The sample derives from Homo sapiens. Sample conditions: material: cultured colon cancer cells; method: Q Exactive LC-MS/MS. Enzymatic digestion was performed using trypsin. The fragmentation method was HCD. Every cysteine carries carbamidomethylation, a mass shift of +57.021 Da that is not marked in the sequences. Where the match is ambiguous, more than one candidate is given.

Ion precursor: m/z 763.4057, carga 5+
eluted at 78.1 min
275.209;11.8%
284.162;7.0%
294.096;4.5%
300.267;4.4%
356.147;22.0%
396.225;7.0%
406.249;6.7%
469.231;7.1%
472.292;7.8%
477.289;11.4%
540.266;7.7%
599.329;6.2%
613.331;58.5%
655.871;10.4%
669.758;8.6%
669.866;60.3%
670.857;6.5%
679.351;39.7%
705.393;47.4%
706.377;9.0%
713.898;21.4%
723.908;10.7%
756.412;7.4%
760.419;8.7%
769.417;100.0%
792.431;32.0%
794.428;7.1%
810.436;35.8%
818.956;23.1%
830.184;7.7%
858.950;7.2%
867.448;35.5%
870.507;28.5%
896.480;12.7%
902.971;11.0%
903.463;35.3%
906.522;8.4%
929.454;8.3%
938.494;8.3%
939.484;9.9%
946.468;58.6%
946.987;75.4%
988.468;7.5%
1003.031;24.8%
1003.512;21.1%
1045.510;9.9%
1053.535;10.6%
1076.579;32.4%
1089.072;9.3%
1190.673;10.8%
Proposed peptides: {"KQSKPVTTPEEIAQVATISAN[+0.9840]GDKEIGNIISDAMKK": "confident"}
Molecular formula: C163H278N44O58S; Error: +1.1 ppm; Explained intensity: 71%; Bonds covered: 19 of 35; Protein match: 60 kDa heat shock protein, mitochondrial (HSPD1, P10809); Residues: 157-192; Neutral mass: 3811.992 Da
Peak assignments:
769.417  b14(2+)
669.866  b12(2+)
946.468  y18(2+)
613.331  b11(2+)
705.393  b13(2+)
679.351  y6
810.436  b15-NH3(2+)
867.448  y16(2+)
1076.579  y10
792.431  y7
870.507  b8
1003.031  y19(2+)
818.956  b15(2+)
356.147  int PEE
896.480  b17-NH3(2+)
275.209  y2
477.289  y4
902.971  y17(2+)
723.908  y13(2+)
1053.535  y20(2+)
1089.072  y21(2+)
760.419  b14-H2O(2+)
472.292  b4
540.266  int PEEIA
858.950  y16-NH3(2+)
469.231  int PEEI
406.249  y3